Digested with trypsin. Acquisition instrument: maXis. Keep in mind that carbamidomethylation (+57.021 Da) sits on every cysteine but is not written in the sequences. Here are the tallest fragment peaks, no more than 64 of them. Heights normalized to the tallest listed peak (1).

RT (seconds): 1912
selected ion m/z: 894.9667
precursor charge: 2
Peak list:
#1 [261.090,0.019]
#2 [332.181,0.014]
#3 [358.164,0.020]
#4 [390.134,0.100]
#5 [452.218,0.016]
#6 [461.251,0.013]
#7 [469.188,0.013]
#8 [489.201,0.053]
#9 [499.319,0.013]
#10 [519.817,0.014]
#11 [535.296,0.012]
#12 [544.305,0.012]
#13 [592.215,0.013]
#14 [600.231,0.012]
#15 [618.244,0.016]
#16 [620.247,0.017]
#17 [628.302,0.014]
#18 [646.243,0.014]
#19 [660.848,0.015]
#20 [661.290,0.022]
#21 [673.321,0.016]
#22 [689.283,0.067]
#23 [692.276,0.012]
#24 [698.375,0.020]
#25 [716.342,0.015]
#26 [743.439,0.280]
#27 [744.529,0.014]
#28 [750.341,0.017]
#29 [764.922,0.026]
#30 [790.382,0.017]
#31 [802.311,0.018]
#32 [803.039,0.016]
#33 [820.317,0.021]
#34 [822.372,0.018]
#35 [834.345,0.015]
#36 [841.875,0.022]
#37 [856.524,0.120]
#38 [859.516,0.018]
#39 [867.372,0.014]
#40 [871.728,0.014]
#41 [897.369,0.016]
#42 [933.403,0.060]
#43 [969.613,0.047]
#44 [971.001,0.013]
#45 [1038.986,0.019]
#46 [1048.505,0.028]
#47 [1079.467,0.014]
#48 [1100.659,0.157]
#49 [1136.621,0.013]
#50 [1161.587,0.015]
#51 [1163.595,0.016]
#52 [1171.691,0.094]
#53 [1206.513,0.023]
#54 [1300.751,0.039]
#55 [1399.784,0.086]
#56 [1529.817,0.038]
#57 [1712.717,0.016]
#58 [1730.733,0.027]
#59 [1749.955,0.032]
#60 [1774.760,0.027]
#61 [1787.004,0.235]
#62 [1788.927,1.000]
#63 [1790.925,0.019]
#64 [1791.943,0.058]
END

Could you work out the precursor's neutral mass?
The neutral mass is 1787.919 Da, from (m/z − 1.00728) × 2.

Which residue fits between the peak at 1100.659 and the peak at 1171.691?
The difference is 71.032, which corresponds to alanine (A), residue mass 71.037.

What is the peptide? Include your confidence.
MEEVEAMLLPETLKR 0.99

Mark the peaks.
* 261.090 = b2
* 390.134 = b3
* 489.201 = b4
* 600.231 = b5-H2O
* 618.244 = b5
* 661.290 = a6
* 689.283 = b6
* 743.439 = y6
* 764.922 = y13++
* 802.311 = b7-H2O
* 820.317 = b7
* 856.524 = y7
* 933.403 = b8
* 969.613 = y8
* 1100.659 = y9
* 1171.691 = y10
* 1300.751 = y11
* 1399.784 = y12
* 1788.927 = parent

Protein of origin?
Alpha-1-antichymotrypsin (SERPINA3, P01011), residues 284 to 298.

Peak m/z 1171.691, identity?
Peak at m/z 1171.691, assigned y10: the last 10 residues (AMLLPETLKR), charge 1+.

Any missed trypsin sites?
1 altogether: after K14.

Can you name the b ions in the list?
b2, b3, b4, b5, b6, b7 and b8.